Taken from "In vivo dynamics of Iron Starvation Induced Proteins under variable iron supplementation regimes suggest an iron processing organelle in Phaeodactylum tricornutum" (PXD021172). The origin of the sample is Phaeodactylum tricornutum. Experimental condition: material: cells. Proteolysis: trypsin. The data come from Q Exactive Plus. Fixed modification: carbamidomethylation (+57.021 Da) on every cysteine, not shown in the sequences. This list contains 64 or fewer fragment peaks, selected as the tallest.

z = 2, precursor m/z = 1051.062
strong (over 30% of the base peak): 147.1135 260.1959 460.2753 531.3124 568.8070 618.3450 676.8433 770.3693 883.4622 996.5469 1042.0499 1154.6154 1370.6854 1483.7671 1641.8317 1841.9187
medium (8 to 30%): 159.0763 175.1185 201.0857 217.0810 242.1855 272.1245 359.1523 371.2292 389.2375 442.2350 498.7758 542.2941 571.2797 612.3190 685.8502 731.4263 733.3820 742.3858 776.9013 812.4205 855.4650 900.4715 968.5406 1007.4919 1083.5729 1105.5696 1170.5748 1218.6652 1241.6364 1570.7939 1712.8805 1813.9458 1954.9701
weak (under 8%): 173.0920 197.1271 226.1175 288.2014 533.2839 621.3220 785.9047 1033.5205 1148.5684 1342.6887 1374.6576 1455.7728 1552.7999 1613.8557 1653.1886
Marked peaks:
mz,ion
996.55,b9
260.20,y2
1841.92,b18
1370.69,b13
883.46,b8
676.84,b13-H2O^2+
618.35,y6
147.11,y1
1154.62,b11
460.28,y4
568.81,b11-H2O^2+
1042.05,precursor-H2O^2+
1483.77,b14
531.31,y5
770.37,b7
1641.83,b16
776.90,b15-H2O^2+
1712.88,b17
612.32,b12-H2O^2+
442.24,b4
1241.64,b12
1105.57,y11
389.24,y3
571.28,b5
371.23,y3-H2O
1083.57,b10
742.39,b14^2+
1570.79,b15
685.85,b13^2+
731.43,y7
542.29,b10^2+
812.42,b16-H2O^2+
855.47,a8
1954.97,b19
201.09,internal EA
359.15,internal SAAE
159.08,internal SA
272.12,internal AAE
1218.67,y12
733.38,b14-H2O^2+
242.19,y2-H2O
217.08,internal SE
1455.77,a14
533.28,b10-H2O^2+
785.90,b15^2+
1342.69,a13
621.32,b12^2+
1552.80,b15-H2O
173.09,internal EA-CO
What it could be:
#1 RGEVEAQIISASELSAAELK 99%
Intensity explained: 88%; Backbone bonds with an ion: 15 of 19; Source protein: ATP synthase subunit O, mitochondrial (PTTT1_LOCUS46706, A0A8J9SHL9); Organism: Phaeodactylum tricornutum; Precursor neutral mass: 2100.109 Da